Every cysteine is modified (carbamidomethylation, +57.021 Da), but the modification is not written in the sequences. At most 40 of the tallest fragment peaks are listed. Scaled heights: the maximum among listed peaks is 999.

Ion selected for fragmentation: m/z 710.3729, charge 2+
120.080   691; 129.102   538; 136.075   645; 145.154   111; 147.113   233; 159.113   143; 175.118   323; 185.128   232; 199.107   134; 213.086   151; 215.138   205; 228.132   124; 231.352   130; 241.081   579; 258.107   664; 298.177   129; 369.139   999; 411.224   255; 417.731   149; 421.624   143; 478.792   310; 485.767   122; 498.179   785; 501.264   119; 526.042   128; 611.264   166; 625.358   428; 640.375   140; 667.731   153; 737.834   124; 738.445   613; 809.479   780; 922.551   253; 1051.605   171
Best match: (-17.03)-QEQELALTITYK (high)
Precursor error: +1.4 ppm
Explained intensity: 71%
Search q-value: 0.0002
Precursor neutral mass: 1418.731 Da
Fragment matches: 129.102 (y1-18), 136.075 (immonium Y), 147.113 (y1), 185.128 (int(LA)), 213.086 (a2), 215.138 (int(LT)), 241.081 (b2), 258.107 (int(EQ)), 369.139 (b3), 411.224 (y3), 498.179 (b4), 611.264 (b5), 625.358 (y5), 738.445 (y6), 809.479 (y7), 922.551 (y8), 1051.605 (y9)

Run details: enzyme=trypsin. Data were collected on Q Exactive HF.